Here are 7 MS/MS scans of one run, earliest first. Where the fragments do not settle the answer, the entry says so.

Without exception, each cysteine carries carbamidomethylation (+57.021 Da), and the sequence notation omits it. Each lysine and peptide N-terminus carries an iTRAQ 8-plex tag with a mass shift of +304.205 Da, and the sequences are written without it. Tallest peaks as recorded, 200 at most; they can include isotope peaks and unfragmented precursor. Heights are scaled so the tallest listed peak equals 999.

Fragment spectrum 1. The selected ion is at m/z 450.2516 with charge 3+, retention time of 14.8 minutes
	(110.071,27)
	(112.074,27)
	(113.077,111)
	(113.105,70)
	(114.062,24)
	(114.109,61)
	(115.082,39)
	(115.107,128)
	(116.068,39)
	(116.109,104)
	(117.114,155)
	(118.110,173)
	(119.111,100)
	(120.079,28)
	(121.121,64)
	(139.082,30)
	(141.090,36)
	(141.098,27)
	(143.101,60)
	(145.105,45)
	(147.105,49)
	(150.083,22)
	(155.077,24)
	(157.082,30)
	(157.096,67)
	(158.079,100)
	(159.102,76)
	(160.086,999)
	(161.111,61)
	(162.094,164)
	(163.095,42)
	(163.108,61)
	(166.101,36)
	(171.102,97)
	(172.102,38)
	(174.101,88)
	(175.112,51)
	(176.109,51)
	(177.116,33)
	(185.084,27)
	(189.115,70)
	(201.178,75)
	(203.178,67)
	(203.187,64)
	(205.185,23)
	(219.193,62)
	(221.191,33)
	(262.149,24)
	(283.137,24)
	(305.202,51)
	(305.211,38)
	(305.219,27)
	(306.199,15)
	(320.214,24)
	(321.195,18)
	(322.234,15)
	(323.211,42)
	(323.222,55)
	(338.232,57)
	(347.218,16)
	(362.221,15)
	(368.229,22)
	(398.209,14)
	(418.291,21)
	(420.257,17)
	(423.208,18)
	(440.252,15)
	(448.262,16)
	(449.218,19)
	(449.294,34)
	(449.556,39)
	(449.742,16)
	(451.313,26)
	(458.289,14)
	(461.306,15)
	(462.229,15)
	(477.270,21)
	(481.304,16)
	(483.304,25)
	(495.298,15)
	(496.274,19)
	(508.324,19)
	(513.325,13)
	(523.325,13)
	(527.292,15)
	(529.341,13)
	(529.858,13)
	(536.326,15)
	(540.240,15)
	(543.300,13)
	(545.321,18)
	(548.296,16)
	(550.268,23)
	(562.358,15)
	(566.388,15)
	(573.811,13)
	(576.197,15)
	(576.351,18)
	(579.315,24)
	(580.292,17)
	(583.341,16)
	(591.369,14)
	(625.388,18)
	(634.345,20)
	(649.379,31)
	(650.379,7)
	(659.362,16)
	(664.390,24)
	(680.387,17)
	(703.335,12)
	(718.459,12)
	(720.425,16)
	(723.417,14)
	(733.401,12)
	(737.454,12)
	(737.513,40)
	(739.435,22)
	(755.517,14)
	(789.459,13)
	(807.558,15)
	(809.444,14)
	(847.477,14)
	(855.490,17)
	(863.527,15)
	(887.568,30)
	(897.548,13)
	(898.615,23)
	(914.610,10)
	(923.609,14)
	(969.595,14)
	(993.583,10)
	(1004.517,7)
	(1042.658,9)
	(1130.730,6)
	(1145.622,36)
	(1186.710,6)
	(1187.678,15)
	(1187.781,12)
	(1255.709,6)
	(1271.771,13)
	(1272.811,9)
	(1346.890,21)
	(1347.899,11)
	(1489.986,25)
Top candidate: no peptide assigned

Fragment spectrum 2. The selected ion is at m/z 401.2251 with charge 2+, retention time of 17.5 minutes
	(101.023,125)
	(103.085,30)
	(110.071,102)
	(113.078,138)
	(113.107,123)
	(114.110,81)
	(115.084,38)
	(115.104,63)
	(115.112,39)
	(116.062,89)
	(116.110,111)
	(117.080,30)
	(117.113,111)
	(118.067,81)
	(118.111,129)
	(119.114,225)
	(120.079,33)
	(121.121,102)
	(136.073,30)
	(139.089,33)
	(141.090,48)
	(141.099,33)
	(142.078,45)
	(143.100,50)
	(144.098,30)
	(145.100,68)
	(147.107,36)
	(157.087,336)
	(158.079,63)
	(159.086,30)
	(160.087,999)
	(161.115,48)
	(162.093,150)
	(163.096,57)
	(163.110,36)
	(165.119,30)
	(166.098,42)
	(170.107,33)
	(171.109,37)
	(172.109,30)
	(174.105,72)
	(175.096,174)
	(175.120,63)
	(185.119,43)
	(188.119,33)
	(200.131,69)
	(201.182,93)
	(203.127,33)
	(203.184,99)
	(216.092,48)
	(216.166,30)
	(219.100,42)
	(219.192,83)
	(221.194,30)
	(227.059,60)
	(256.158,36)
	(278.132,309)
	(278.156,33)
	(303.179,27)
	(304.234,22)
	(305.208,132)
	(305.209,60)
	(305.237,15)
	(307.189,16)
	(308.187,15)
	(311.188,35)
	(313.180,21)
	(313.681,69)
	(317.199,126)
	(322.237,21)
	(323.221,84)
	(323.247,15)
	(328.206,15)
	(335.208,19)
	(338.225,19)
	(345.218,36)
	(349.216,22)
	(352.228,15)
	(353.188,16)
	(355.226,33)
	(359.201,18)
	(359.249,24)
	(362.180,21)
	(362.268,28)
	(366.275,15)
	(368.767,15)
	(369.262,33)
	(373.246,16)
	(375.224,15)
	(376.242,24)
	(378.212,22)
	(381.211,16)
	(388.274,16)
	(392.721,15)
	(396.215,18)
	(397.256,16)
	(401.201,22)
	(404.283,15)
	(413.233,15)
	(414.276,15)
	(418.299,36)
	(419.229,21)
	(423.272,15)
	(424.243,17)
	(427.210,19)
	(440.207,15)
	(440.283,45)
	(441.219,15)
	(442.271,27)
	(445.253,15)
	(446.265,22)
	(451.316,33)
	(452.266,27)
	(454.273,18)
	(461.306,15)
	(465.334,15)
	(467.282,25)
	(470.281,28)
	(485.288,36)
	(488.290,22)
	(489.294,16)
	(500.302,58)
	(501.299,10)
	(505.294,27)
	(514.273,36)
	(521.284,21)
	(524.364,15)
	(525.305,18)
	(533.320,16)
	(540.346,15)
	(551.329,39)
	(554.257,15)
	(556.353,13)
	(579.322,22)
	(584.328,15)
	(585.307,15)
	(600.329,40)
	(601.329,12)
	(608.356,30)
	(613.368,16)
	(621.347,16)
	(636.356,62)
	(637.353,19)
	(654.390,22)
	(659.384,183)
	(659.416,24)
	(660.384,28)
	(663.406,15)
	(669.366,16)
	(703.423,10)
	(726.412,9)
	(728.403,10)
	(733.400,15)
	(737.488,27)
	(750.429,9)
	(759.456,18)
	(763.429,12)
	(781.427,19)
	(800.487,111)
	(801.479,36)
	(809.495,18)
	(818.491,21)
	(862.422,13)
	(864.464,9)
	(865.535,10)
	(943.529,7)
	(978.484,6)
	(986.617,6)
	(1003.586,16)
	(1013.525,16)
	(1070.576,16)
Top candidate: no confident match

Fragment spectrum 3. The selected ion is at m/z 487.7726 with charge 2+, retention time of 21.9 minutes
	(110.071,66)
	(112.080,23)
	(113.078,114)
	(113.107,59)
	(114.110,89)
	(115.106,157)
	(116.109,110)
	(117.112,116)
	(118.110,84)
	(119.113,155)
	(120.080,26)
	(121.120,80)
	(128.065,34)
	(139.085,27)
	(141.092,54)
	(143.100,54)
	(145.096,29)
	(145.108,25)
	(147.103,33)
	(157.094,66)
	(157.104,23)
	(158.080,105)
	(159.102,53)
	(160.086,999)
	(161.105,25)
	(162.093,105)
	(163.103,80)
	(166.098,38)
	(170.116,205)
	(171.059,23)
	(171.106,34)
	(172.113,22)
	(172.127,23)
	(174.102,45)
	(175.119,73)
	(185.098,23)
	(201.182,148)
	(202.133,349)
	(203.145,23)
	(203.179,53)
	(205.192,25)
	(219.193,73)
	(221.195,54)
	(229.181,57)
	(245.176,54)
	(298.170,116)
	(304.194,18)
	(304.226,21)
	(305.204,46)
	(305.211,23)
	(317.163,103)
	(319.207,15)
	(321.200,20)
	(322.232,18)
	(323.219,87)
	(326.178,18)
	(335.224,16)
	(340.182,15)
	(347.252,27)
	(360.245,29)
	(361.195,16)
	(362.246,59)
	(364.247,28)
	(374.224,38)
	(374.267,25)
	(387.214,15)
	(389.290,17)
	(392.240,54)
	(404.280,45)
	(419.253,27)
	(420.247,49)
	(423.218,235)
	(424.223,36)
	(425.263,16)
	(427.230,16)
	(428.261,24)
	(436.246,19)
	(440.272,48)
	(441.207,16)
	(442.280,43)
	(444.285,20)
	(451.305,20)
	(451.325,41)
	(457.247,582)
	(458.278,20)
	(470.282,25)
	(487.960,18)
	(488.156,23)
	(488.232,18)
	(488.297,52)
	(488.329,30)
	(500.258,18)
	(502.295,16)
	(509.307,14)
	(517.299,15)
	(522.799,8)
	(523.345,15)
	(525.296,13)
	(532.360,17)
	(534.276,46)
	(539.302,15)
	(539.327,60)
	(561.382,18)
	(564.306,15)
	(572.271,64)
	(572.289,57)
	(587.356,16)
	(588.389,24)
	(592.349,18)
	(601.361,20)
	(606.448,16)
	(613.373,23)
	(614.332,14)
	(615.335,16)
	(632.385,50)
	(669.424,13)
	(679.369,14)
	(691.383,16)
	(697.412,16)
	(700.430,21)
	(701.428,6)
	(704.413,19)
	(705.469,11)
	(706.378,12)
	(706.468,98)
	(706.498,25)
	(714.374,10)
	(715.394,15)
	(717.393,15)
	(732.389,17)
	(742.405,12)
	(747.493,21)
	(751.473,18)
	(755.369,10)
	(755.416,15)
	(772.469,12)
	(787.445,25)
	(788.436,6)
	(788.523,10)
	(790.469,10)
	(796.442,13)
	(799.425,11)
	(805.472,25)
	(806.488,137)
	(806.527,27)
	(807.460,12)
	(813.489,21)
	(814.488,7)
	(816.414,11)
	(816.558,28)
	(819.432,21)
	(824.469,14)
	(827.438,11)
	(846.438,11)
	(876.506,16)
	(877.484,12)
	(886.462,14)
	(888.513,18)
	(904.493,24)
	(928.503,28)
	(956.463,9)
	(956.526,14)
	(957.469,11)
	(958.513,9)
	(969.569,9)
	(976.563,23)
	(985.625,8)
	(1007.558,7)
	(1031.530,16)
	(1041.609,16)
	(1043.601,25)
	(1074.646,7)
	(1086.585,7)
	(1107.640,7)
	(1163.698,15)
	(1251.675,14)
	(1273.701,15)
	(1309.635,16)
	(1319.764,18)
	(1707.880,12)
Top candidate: no confident match

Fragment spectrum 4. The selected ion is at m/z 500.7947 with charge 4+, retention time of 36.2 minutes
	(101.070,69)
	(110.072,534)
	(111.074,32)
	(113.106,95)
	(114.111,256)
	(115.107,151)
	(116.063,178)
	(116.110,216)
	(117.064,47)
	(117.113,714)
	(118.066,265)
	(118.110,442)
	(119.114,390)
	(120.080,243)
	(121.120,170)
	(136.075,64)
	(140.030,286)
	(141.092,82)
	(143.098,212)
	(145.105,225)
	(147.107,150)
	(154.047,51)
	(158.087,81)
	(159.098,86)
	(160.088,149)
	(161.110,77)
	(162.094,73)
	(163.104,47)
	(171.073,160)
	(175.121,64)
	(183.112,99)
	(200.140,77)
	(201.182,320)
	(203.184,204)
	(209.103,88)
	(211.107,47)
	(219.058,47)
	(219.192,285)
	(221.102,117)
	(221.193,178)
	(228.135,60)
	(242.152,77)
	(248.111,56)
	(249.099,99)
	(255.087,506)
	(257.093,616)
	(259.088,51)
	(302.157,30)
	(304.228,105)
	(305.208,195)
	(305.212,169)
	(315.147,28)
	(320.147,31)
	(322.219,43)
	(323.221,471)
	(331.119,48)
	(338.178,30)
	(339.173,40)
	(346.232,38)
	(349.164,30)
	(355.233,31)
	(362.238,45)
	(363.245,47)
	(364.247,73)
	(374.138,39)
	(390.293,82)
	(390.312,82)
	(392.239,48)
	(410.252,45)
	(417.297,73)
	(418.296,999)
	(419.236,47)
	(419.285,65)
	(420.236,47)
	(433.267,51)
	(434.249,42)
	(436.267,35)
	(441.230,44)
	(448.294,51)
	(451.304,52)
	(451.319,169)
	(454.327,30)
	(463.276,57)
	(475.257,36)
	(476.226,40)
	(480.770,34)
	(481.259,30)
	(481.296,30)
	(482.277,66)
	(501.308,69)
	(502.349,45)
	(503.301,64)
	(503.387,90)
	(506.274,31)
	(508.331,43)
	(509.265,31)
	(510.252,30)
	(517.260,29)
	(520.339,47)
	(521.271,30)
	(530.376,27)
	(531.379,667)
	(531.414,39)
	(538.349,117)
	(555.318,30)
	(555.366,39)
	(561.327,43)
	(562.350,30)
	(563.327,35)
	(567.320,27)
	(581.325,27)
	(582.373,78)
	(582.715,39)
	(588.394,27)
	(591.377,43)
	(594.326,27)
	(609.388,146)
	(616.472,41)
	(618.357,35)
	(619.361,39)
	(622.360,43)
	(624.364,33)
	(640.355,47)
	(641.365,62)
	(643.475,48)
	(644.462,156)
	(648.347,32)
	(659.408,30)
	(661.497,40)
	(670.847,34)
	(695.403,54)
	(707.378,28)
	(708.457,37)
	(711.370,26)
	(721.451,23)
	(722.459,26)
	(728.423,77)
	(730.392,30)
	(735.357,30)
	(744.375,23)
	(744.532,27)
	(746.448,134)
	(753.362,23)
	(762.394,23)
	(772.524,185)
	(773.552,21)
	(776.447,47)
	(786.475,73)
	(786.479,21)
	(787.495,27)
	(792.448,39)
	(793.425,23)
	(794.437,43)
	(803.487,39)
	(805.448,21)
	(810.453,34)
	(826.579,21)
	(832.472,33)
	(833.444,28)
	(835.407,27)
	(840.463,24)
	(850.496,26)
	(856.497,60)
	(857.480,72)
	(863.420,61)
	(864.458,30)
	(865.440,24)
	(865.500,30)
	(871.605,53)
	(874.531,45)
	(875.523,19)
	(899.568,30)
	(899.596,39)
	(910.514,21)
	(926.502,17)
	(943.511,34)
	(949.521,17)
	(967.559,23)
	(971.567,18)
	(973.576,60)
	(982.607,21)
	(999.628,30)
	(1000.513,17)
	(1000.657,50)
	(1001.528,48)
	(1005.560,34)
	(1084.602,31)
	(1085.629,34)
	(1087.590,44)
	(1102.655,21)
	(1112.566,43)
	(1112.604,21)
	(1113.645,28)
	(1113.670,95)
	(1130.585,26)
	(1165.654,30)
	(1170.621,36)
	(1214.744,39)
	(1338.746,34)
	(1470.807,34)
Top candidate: no peptide assigned

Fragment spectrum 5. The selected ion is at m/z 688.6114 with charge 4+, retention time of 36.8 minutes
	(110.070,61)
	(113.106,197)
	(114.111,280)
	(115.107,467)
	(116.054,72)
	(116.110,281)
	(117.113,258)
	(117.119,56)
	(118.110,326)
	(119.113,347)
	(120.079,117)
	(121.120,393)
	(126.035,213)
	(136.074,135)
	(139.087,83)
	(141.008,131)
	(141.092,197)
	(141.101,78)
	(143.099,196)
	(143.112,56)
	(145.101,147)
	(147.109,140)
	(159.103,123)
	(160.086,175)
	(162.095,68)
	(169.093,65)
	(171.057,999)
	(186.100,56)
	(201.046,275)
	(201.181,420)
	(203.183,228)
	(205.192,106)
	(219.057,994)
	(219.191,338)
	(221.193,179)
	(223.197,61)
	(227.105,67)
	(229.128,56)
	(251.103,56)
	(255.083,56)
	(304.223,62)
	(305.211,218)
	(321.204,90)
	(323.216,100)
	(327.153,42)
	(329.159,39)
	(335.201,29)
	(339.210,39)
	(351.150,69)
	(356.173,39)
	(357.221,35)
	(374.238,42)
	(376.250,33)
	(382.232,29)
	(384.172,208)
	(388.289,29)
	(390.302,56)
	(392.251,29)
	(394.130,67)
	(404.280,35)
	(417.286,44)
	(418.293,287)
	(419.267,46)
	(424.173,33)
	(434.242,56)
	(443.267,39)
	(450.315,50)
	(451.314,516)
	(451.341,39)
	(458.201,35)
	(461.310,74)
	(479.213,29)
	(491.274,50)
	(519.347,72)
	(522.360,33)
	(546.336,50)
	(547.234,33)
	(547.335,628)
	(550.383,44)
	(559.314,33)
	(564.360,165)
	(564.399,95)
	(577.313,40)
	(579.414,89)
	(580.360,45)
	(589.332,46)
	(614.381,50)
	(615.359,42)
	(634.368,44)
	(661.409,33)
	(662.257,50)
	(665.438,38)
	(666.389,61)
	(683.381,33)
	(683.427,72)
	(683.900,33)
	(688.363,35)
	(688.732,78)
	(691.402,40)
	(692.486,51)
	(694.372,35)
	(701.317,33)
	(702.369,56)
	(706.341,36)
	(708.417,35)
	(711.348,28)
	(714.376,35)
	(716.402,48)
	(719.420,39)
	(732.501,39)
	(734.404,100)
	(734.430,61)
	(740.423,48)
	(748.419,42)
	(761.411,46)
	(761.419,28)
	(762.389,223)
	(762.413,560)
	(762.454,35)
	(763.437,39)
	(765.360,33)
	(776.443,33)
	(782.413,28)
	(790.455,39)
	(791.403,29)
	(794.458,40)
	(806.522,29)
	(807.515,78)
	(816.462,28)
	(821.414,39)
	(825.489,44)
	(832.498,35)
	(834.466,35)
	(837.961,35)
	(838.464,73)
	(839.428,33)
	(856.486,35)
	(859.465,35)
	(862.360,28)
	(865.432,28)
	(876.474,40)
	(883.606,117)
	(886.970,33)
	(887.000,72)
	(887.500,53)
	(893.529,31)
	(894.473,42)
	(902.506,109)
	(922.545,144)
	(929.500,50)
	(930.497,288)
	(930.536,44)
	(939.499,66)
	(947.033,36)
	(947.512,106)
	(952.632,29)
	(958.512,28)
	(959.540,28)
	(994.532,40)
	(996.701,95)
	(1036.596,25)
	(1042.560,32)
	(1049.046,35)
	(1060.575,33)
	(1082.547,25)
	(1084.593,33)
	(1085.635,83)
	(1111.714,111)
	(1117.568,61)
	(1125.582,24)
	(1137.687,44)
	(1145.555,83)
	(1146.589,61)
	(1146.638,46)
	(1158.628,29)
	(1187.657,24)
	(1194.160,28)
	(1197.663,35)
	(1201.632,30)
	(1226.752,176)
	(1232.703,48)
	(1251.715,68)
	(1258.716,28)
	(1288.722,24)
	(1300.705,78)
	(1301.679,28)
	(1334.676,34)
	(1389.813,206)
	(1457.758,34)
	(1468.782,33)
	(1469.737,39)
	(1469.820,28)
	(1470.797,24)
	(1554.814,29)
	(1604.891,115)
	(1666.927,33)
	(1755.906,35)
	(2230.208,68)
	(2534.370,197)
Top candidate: unidentified

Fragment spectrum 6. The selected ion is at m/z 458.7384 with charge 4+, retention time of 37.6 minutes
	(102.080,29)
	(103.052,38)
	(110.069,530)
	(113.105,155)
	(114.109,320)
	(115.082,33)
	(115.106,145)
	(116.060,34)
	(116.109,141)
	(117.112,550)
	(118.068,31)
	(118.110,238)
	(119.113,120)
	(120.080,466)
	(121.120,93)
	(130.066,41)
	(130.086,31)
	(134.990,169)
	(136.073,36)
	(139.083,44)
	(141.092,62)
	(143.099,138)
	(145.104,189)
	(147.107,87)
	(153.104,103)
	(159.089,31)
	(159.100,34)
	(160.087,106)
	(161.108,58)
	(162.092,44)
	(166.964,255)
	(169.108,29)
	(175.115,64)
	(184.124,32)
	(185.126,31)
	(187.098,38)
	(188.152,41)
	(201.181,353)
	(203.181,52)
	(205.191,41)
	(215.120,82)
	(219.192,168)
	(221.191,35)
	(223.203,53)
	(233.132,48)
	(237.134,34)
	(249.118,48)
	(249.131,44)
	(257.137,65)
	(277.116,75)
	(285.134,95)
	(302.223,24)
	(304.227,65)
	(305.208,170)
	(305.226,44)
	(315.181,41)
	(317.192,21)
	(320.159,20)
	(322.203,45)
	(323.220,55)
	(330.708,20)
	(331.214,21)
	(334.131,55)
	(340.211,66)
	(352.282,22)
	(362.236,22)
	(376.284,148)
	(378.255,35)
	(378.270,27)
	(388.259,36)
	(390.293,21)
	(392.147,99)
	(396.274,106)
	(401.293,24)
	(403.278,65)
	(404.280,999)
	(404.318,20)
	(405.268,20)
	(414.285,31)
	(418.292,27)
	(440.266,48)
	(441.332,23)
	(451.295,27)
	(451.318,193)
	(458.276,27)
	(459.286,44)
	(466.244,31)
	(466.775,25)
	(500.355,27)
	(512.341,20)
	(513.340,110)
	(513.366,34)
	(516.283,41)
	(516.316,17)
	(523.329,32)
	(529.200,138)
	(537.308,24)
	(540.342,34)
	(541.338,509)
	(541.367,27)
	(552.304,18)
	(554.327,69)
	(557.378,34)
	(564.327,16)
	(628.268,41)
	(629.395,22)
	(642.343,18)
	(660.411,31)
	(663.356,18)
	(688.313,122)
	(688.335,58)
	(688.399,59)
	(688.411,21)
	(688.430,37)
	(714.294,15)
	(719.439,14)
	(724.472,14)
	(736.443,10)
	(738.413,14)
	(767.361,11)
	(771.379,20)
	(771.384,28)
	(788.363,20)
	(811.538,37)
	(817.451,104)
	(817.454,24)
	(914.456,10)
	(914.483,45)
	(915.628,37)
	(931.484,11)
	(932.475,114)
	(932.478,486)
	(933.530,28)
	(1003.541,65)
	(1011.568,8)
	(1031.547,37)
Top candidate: no reliable match

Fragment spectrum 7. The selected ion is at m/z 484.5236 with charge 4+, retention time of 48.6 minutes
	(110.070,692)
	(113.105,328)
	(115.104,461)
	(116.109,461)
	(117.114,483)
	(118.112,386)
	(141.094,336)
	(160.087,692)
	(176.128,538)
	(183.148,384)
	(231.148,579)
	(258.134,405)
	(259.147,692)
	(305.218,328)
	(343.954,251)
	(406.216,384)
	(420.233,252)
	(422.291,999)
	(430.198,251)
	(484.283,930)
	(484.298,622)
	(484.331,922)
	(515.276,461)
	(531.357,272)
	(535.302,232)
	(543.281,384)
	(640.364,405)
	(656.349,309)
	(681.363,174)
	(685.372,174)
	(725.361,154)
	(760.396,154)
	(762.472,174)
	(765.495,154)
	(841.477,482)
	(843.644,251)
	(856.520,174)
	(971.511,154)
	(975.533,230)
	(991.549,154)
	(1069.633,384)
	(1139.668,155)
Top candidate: unassigned

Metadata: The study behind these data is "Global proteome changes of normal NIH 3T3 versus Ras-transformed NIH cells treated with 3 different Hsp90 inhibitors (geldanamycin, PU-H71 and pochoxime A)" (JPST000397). The specimen is from Mus musculus. An isogenic pair of normal and Ras-transformed NIH-3T3 mouse fibroblasts was used to test how three chemically different Hsp90 inhibitors (geldanamycin, PU-H71, pochoxime A) change the proteome, and whether transformed cells are more sensitive. Cells were treated at IC25 doses or with DMSO for 24 h, and the eight conditions were multiplexed with iTRAQ 8-plex in three biological experiments, each fractionated before LC-MS/MS. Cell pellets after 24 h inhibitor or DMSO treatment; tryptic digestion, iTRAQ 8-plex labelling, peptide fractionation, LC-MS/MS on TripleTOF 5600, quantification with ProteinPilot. Sample conditions: material: cultured fibroblast cells; time: 24 h treatment; medium: DMEM with 10% fetal bovine serum; mixed in run: normal NIH-3T3 and Ras-transformed NIH-3T3 cells treated with vehicle (DMSO), geldanamycin, PU-H71 or pochoxime A. The protein sample was treated with trypsin for digestion. The peptides were measured on TripleTOF 5600.